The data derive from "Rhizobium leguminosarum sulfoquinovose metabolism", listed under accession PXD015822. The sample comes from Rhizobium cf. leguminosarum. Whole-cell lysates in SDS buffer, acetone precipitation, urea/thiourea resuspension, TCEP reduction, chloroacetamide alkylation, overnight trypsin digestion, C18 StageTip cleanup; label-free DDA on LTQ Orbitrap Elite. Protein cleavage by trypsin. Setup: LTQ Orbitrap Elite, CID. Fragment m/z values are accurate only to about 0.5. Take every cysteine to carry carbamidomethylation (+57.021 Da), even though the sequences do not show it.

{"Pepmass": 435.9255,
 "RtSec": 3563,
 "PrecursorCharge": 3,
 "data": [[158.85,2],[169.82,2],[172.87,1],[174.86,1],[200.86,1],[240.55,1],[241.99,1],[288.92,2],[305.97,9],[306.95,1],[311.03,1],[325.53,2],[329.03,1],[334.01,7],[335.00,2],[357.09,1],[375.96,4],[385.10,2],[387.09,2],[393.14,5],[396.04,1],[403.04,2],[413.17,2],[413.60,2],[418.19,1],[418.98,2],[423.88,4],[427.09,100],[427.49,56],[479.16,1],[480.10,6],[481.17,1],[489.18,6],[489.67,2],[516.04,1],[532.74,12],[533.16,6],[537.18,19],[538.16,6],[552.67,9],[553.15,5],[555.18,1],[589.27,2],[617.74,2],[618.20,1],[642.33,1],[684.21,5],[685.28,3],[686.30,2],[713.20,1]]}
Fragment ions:
489.18 → y9++
532.74 → y10++ +S
589.27 → y11++ +L
423.88 → y8-H2O++
537.18 → b6-H2O+
538.16 → b6-H2O+ 13C
Possible peptides: {"AGLSILTGIPHAR": "very strong, 99%"}
Modifications: none | Chemical formula: C58H100N18O16 | Theoretical neutral mass: 1304.7565 Da | Bond coverage: 3 of 12 | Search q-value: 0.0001 | Stretches of unproven order: A1-G2, I5-R13